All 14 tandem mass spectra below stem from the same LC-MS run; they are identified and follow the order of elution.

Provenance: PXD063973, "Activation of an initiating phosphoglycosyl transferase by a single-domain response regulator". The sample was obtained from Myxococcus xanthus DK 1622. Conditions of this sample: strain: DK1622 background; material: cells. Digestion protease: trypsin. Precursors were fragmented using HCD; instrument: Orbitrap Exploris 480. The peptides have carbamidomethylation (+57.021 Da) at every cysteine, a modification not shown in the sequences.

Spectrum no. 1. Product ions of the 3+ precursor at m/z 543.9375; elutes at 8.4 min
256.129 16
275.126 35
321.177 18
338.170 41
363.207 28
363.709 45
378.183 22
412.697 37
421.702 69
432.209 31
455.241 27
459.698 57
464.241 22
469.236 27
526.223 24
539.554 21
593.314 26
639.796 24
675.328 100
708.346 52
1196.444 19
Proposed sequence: TIHHHESLPSTNEK (90%)
Modified residues: none
Explained intensity: 55%
Protein: Bifunctional ligase/repressor BirA (birA, Q1D4U6)
Position in protein: 90-103
Observed mass: 1628.791 Da
Explained peaks: y_6 = 675.328, b_7^2+ = 421.702, y_12^2+ = 708.346, y_6^2+ = 338.170, b_7-H2O^2+ = 412.697, HH internal = 275.126, b_8-H2O^2+ = 469.236, y_11^2+ = 639.796, b_6^2+ = 378.183

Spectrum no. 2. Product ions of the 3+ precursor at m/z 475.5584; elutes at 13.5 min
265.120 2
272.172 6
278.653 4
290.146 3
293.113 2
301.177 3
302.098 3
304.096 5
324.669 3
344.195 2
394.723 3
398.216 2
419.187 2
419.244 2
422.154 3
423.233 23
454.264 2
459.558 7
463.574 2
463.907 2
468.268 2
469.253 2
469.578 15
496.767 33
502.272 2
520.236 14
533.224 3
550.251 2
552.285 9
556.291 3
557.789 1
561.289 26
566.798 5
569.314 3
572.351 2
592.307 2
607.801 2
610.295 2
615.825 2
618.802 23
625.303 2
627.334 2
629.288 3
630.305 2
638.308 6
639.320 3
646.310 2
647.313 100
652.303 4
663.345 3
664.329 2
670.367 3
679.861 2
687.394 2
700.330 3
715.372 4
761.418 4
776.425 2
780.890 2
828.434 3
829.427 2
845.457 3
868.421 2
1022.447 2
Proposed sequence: MGDEFGTTTGRPR (99%)
Modified residues: none
Explained intensity: 65%
Protein: Adenylosuccinate synthetase (purA, Q1D936)
Position in protein: 299-311
Observed mass: 1423.653 Da
Explained peaks: y_12^2+ = 647.313, y_9^2+ = 496.767, y_10^2+ = 561.289, y_8^2+ = 423.233, y_11^2+ = 618.802, y_10-H2O^2+ = 552.285, y_2 = 272.172, y_12-H2O^2+ = 638.308, b_3 = 304.096, y_8-NH3 = 828.434, GDE internal = 302.098, y_7^2+ = 394.723, y_6-NH3 = 670.367, y_5-NH3 = 569.314, y_8 = 845.457, y_4-NH3 = 468.268, y_6 = 687.394, y_6^2+ = 344.195, y_11-NH3^2+ = 610.295
Likely co-fragmented peptide: KYEEILKTEDR, 3+, precursor 475.26. Ions: y_2 = 290.146, y_3 = 419.187, y_4 = 520.236, b_4 = 550.251, y_6 = 761.418

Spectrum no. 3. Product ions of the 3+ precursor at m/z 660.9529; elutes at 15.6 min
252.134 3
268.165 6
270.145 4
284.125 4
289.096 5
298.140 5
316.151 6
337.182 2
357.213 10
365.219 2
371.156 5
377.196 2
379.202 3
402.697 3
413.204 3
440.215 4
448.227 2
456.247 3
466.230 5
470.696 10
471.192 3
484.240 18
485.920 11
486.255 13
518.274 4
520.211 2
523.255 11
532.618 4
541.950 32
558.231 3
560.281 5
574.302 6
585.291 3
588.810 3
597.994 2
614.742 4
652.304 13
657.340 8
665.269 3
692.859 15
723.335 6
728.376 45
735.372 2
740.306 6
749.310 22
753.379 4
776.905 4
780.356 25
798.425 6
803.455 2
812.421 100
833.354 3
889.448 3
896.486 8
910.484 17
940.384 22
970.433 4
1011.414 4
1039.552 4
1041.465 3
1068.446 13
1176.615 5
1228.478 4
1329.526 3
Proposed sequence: ISDPAPATCGACGAEGSMTK (99%)
Modified residues: only the fixed ones
Explained intensity: 38%
Protein: Regulatory protein, FmdB family (MXAN_3699, Q1D637)
Position in protein: 21-40
Observed mass: 1979.837 Da
Explained peaks: y_8 = 780.356, y_9 = 940.384, y_15^2+ = 749.310, b_5 = 484.240, y_11 = 1068.446, y_5 = 523.255, y_9^2+ = 470.696, b_3 = 316.151, y_15-H2O^2+ = 740.306, y_7 = 723.335, CGA internal = 289.096, b_3-H2O = 298.140, y_4 = 466.230, SDPA internal = 371.156, y_12 = 1228.478, PAT internal = 270.145, b_10 = 970.433, DPA internal = 284.125, y_12^2+ = 614.742, b_8 = 753.379, b_11 = 1041.465, y_17^2+ = 833.354, b_4 = 413.204, PAT-H2O internal = 252.134, y_13 = 1329.526, y_3 = 379.202, y_13^2+ = 665.269, PATCGA internal = 558.231, a_5 = 456.247, y_4-H2O = 448.227, b_8-H2O = 735.372

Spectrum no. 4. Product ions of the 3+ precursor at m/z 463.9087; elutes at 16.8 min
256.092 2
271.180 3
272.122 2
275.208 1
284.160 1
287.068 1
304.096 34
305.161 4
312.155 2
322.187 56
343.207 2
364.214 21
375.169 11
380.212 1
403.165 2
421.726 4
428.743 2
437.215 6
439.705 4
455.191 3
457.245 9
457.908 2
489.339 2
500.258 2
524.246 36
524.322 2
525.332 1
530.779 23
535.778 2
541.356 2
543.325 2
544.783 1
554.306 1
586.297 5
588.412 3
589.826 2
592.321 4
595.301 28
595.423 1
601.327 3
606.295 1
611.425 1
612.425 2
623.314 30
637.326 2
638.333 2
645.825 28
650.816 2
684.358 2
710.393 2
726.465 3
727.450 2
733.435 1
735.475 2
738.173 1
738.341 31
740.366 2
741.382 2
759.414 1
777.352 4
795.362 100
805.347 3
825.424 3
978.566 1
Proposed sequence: VTEFADGEPLRR (99%)
Modified residues: none
Explained intensity: 25%
Protein: Serine/threonine protein kinase (MXAN_4434, Q1D418)
Position in protein: 85-96
Observed mass: 1388.704 Da
Explained peaks: y_11^2+ = 645.825, y_10^2+ = 595.301, y_9^2+ = 530.779, y_6^2+ = 364.214, y_8^2+ = 457.245, y_10-H2O^2+ = 586.297, y_7^2+ = 421.726, y_4^2+ = 271.180, y_7-NH3 = 825.424, y_4 = 541.356, p-H2O^3+ = 457.908, y_6-NH3 = 710.393, b_3-H2O = 312.155
Likely co-fragmented peptide: MGDVSDFR, 2+, precursor 463.70. Ions: b_3 = 304.096, y_2 = 322.187, b_4 = 403.165, y_3 = 437.215, y_4 = 524.246, y_5 = 623.314, y_6 = 738.341, y_7 = 795.362

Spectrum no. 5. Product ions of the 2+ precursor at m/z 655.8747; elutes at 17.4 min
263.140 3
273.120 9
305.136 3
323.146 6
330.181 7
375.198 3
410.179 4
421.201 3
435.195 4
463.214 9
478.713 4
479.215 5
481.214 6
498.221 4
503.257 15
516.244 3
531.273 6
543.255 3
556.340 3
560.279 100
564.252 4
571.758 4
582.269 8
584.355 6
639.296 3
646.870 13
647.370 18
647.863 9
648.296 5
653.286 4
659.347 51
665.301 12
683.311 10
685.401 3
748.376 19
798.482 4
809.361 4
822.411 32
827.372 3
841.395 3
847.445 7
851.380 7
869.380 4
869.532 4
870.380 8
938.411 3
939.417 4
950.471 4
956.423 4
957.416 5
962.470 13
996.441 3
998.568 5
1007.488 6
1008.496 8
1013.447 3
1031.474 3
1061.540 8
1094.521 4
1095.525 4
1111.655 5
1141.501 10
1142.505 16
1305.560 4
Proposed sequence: QALEALERPGVK (90%)
Modified residues: none
Explained intensity: 9%
Protein: TPR domain protein (MXAN_1948, Q1DAY7)
Position in protein: 748-759
Observed mass: 1309.735 Da
Explained peaks: p-NH3^2+ = 647.370, p-H2O^2+ = 646.870, y_9 = 998.568, y_10 = 1111.655, y_7 = 798.482, y_8 = 869.532, y_6 = 685.401
Likely co-fragmented peptide: NAHSATTWSGQYVGGAEAR, 3+, precursor 654.97. Ions: b_3 = 323.146, y_3 = 375.198, b_4 = 410.179, b_5 = 481.214, y_5 = 503.257, y_6 = 560.279, b_6 = 582.269, y_7 = 659.347, b_7 = 683.311, y_8 = 822.411, y_9 = 950.471, b_9 = 956.423, b_10 = 1013.447, b_11 = 1141.501

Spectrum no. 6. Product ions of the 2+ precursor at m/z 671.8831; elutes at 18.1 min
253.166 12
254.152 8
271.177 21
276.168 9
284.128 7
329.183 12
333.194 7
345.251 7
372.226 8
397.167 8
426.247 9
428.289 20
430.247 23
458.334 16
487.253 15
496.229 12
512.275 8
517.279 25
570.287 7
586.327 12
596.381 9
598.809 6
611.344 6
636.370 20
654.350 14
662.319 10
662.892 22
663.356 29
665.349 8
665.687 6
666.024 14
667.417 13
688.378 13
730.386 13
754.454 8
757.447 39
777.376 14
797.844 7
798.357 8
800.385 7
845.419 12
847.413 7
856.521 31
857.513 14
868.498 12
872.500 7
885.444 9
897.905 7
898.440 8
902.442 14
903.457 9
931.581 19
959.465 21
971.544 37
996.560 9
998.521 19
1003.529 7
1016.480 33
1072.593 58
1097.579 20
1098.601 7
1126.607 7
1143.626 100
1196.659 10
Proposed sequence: AKATDVSPDLVVK (99%)
Modified residues: none
Explained intensity: 45%
Protein: Outer membrane protein beta-barrel domain-containing protein (MXAN_0924, Q1DDT8)
Position in protein: 52-64
Observed mass: 1341.752 Da
Explained peaks: y_11 = 1143.626, y_10 = 1072.593, y_7 = 757.447, y_9 = 971.544, y_8 = 856.521, b_3 = 271.177, b_11 = 1097.579, y_12^2+ = 636.370, b_10 = 998.521, y_4 = 458.334, b_5 = 487.253, b_3-H2O = 253.166, b_6 = 586.327, b_12 = 1196.659, b_9 = 885.444, b_4 = 372.226, b_3-NH3 = 254.152, y_3 = 345.251, y_11-NH3 = 1126.607

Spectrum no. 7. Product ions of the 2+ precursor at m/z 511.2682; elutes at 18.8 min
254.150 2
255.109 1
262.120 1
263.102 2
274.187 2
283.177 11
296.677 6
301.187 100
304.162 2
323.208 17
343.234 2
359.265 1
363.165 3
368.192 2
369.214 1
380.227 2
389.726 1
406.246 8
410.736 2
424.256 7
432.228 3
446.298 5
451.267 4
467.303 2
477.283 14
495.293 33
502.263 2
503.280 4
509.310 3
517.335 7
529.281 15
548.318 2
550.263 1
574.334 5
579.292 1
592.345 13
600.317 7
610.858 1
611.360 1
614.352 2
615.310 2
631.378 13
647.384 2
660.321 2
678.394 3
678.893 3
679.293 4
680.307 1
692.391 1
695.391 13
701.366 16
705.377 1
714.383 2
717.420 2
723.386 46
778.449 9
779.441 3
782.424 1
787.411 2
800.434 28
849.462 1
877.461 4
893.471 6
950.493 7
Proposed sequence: AGDFNASIVK (90%)
Modified residues: none
Explained intensity: 11%
Protein: Deoxyhypusine synthase family protein (MXAN_1678, Q1DBP3)
Position in protein: 204-213
Observed mass: 1020.522 Da
Explained peaks: y_6 = 631.378, y_7 = 778.449, y_5 = 517.335, y_9 = 950.493, y_8 = 893.471, y_4 = 446.298, y_6-NH3 = 614.352, p-H2O^2+ = 502.263, y_7^2+ = 389.726, y_3 = 359.265

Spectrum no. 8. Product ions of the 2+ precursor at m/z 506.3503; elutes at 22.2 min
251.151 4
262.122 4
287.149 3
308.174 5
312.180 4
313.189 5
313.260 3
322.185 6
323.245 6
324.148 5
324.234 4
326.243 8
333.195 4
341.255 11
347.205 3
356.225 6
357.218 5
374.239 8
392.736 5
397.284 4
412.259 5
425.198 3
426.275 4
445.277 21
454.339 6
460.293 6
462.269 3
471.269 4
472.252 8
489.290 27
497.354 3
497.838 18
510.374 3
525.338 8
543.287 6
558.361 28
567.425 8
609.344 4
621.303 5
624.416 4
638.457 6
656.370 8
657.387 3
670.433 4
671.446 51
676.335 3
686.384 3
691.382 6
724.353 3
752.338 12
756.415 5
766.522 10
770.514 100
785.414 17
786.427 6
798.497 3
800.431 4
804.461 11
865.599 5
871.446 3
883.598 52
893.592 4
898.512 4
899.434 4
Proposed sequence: KLVLLAQVK (99%)
Modified residues: none
Explained intensity: 58%
Observed mass: 1010.686 Da
Explained peaks: y_7 = 770.514, y_8 = 883.598, y_6 = 671.446, y_5 = 558.361, y_4 = 445.277, p-NH3^2+ = 497.838, b_3 = 341.255, b_7 = 766.522, y_3 = 374.239, b_5 = 567.425, LVL internal = 326.243, b_6 = 638.457, b_4 = 454.339, b_3-H2O = 323.245, LAQV internal = 412.259, LAQ internal = 313.189, VLLA internal = 397.284, a_3 = 313.260

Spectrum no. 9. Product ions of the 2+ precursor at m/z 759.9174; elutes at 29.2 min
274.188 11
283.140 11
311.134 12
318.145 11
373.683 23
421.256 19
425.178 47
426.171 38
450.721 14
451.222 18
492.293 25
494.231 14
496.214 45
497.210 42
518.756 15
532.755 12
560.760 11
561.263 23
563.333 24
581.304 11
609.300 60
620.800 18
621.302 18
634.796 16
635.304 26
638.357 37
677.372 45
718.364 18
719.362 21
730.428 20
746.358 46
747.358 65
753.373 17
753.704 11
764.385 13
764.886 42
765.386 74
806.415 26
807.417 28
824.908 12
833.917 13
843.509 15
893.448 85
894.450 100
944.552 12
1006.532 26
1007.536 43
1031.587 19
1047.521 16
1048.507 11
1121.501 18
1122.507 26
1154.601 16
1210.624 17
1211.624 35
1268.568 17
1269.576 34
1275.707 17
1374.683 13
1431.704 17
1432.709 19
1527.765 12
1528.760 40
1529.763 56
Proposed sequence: ATAPFSTLAQVSAVR (90%)
Modified residues: none
Explained intensity: 8%
Protein: Uncharacterized protein (MXAN_1651, Q1DBS0)
Position in protein: 104-118
Observed mass: 1517.820 Da
Explained peaks: y_12^2+ = 638.357, y_7 = 730.428, y_10 = 1031.587, y_12 = 1275.707, y_8 = 843.509, y_9 = 944.552, y_2 = 274.188

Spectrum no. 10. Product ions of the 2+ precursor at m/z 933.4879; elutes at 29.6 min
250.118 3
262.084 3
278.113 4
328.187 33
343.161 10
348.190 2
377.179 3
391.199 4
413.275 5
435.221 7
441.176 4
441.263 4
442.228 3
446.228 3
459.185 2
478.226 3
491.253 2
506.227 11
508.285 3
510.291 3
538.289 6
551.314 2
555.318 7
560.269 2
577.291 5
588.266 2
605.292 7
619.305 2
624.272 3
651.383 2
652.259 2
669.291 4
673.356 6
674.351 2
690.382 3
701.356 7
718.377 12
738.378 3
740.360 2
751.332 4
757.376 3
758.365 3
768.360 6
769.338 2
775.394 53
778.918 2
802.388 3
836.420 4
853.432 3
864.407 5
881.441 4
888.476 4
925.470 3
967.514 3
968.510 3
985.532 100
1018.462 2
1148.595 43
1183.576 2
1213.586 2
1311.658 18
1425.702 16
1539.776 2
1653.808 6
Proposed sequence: VIDLNYYPIPTAASSNK (99%)
Modified residues: none
Explained intensity: 77%
Protein: Ribonucleoside-diphosphate reductase (MXAN_5057, Q1D2B1)
Position in protein: 475-491
Observed mass: 1864.961 Da
Explained peaks: y_10 = 985.532, y_8 = 775.394, y_11 = 1148.595, b_3 = 328.187, y_12 = 1311.658, y_13 = 1425.702, b_6 = 718.377, DLNY internal = 506.227, DLN internal = 343.161, b_5 = 555.318, b_6-NH3 = 701.356, y_4 = 435.221, b_5-NH3 = 538.289, y_15 = 1653.808, y_6 = 577.291, b_7-NH3 = 864.407, b_7 = 881.441, NY internal = 278.113, LNY internal = 391.199, NYY internal = 441.176, y_9 = 888.476, a_6 = 690.382, y_10-NH3 = 968.510, NY-CO internal = 250.118, y_10-H2O = 967.514, y_8-NH3 = 758.365, y_6-NH3 = 560.269, y_3 = 348.190

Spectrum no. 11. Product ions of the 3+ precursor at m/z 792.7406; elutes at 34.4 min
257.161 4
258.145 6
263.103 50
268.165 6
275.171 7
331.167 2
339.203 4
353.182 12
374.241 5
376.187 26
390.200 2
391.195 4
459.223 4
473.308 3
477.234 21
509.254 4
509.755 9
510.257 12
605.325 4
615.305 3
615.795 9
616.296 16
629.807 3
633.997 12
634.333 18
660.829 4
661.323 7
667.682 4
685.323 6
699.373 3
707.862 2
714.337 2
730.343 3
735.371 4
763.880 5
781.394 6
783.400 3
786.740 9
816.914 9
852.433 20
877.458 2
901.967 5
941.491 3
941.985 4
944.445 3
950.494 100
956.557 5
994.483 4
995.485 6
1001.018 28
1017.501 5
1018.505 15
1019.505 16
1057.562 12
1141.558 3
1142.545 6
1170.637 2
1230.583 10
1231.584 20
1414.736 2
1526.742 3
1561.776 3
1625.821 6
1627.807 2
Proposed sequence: DFLTPVAAFEDVDRPTEVVQK (99%)
Modified residues: none
Explained intensity: 61%
Protein: Homogentisate 1,2-dioxygenase (hmgA, Q1D8L9)
Position in protein: 231-251
Observed mass: 2375.200 Da
Explained peaks: y_17^2+ = 950.494, b_2 = 263.103, y_18^2+ = 1001.018, b_3 = 376.187, b_4 = 477.234, y_15^2+ = 852.433, y_11-H2O^2+ = 634.333, y_19^2+ = 1057.562, y_14^2+ = 816.914, p-H2O^3+ = 786.740, y_2 = 275.171, y_13^2+ = 781.394, y_2-NH3 = 258.145, PVA internal = 268.165, y_16^2+ = 901.967, y_8 = 956.557, y_3 = 374.241, b_4-H2O = 459.223, y_2-H2O = 257.161, PVAA internal = 339.203, y_18^3+ = 667.682, y_17-NH3^2+ = 941.985, y_13 = 1561.776, y_17-H2O^2+ = 941.491, y_4 = 473.308, y_12^2+ = 707.862, y_10 = 1170.637

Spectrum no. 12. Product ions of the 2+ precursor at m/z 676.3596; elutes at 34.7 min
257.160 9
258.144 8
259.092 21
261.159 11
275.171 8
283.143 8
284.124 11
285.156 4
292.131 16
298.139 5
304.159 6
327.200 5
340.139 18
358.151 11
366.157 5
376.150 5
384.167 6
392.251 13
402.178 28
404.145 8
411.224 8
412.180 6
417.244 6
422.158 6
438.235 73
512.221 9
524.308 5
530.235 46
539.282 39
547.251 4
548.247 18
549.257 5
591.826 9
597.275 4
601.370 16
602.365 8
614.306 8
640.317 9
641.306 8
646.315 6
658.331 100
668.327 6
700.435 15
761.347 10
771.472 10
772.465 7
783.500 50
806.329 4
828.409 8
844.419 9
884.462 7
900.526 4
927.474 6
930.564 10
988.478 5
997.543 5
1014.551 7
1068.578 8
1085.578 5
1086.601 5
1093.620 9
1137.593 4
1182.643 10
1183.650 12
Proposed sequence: EEYFPEALILK (90%)
Modified residues: none
Explained intensity: 14%
Protein: Tetratricopeptide repeat protein (MXAN_2541, Q1D9B3)
Position in protein: 430-440
Observed mass: 1350.705 Da
Explained peaks: y_7 = 783.500, b_2 = 259.092, y_7^2+ = 392.251, y_8 = 930.564, y_9 = 1093.620, b_3-H2O = 404.145, b_3 = 422.158

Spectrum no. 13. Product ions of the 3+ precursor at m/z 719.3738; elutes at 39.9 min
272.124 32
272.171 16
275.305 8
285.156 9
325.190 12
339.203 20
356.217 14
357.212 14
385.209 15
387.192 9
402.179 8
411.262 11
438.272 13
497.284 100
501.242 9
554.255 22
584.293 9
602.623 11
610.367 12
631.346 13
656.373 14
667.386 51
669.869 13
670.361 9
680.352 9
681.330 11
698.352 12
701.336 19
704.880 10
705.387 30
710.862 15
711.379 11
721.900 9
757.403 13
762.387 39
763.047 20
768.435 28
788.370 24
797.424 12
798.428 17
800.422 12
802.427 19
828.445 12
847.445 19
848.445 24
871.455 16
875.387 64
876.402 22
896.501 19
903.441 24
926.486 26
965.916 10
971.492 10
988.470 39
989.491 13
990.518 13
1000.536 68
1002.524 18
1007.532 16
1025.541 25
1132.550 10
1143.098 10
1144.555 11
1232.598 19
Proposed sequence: DVGLFVSQWVEQTGLPQPR (99%)
Modified residues: none
Explained intensity: 30%
Protein: Peptidase M1 membrane alanine aminopeptidase domain-containing protein (MXAN_3159, Q1D7L1)
Position in protein: 809-827
Observed mass: 2155.100 Da
Explained peaks: y_4 = 497.284, y_6 = 667.386, b_3 = 272.124, y_7 = 768.435, y_9 = 1025.541, LPQ internal = 339.203, y_8 = 896.501, y_2 = 272.171, y_9-H2O = 1007.532, b_4 = 385.209, a_4 = 357.212, b_6 = 631.346, y_5 = 610.367, SQW internal = 402.179

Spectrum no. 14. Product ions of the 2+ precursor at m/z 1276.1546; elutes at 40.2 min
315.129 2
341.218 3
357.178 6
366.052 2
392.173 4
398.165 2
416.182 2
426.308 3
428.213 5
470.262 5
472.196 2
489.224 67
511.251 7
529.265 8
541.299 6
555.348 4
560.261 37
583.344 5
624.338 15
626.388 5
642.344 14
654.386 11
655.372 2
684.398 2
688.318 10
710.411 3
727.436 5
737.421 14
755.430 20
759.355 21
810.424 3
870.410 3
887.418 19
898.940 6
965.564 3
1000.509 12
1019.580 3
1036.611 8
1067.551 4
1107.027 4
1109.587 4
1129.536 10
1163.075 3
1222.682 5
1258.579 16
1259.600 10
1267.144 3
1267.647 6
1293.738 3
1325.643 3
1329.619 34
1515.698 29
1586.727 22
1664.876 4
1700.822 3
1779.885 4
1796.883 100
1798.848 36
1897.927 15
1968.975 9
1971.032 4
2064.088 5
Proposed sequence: LILGGEATPLAWAEELQAQAPGCR (99%)
Modified residues: only the fixed ones
Explained intensity: 76%
Protein: Non-ribosomal peptide synthase (MXAN_4598, Q1D3K7)
Position in protein: 720-743
Observed mass: 2550.295 Da
Explained peaks: y_16 = 1796.883, y_4 = 489.224, y_5 = 560.261, y_12 = 1329.619, y_13 = 1515.698, y_14 = 1586.727, y_7 = 759.355, b_8 = 755.430, y_8 = 887.418, y_11 = 1258.579, y_17 = 1897.927, b_8-H2O = 737.421, y_9 = 1000.509, b_7 = 654.386, y_6 = 688.318, y_10 = 1129.536, y_18 = 1968.975, b_11 = 1036.611, LGGE internal = 357.178, p-NH3^2+ = 1267.647, y_16^2+ = 898.940, b_6 = 583.344, b_12 = 1222.682, a_7 = 626.388, a_8 = 727.436, y_3 = 392.173, a_6 = 555.348, b_16 = 1664.876, y_22^2+ = 1163.075, b_13 = 1293.738, ILGG internal = 341.218, p-H2O^2+ = 1267.144, b_10 = 965.564, GGEA internal = 315.129, y_4-NH3 = 472.196